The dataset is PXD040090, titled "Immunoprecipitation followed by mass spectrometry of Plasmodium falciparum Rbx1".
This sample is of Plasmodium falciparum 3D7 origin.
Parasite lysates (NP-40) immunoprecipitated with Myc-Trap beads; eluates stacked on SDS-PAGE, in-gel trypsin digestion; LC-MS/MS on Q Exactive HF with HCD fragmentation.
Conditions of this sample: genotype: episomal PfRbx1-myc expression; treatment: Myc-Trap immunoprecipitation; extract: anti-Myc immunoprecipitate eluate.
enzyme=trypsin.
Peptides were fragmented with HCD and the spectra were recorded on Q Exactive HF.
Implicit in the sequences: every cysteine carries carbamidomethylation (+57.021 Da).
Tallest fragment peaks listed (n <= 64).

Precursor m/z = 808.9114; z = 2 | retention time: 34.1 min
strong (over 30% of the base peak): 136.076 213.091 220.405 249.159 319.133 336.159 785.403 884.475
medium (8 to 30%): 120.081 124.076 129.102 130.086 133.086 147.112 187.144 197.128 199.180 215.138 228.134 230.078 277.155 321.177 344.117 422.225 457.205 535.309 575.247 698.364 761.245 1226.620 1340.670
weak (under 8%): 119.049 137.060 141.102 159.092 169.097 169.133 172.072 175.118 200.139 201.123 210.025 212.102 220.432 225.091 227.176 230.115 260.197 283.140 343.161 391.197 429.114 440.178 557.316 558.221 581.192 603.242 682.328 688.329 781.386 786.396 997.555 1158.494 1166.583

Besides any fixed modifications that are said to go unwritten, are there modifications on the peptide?
Modifications to report: none.

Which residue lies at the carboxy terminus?
It is lysine (K).

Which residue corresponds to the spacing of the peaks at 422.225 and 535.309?
They sit 113.084 apart, and that matches leucine or isoleucine (L/I) (residue mass 113.084).

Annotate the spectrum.
147.112: y1 +K
321.177: y3 +SS
422.225: y4 +T
535.309: y5 +I
698.364: y6 +Y
785.403: y7 +S
884.475: y8 +V
997.555: y9 +I
1226.620: y11 +DN
1340.670: y12 +N
277.155: b2 +YI
391.197: b3 +N
129.102: y1-H2O
130.086: y1-NH3
603.242: b5-NH3
249.159: a2
343.161: int IND
344.117: int NDN
457.205: int INDN
136.076: imm. Y

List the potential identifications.
YINDNIVSYITSSK - firm

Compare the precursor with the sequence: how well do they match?
The mass error is -0.7 ppm, as the calculated m/z is 808.9120.

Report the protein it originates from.
ER membrane protein complex subunit 1 (PF3D7_0811200, Q8IAU7), residues 888 to 901.

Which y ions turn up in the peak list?
y1, y3, y4, y5, y6, y7, y8, y9, y11 and y12.

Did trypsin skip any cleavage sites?
No missed sites.